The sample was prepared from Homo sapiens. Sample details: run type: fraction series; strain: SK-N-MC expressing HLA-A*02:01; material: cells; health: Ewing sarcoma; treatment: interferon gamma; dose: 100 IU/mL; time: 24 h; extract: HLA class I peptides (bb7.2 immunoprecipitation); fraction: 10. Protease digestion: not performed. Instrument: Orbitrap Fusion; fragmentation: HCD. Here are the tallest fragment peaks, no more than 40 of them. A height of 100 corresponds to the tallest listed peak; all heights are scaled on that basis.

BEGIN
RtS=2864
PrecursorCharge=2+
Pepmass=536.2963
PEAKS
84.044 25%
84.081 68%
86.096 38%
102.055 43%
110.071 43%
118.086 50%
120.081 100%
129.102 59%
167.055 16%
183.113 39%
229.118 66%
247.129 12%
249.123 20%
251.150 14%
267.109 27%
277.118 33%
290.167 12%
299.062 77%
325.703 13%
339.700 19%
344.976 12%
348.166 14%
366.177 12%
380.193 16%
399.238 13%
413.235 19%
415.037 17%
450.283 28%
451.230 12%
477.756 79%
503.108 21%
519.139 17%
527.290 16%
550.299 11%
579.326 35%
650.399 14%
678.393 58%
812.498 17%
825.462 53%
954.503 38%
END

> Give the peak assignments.
84.044 imm(E-H2O) | 84.081 imm(K-NH3) | 86.096 imm(L/I) | 102.055 imm(E) | 110.071 imm(H) | 118.086 y1 | 120.081 imm(F) | 183.113 b2-NH3 | 229.118 y2-H2O | 247.129 y2 | 249.123 int(FE-CO) | 251.150 int(IH) | 267.109 int(HE) | 277.118 int(FE) | 290.167 b5++ | 339.700 b6++ | 348.166 int(HEV-H2O) | 366.177 int(HEV) | 380.193 int(IHE) | 413.235 b7++ | 450.283 b4 | 451.230 int(AIHE) | 477.756 b8++ | 527.290 precursor-H2O++ | 579.326 b5 | 650.399 a6 | 678.393 b6 | 825.462 b7 | 954.503 b8

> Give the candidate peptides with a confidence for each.
KAIHEVFEV
Assignment confidence: 0.99

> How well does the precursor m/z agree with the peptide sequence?
Since the calculated m/z is 536.2953, the error works out to +1.9 ppm.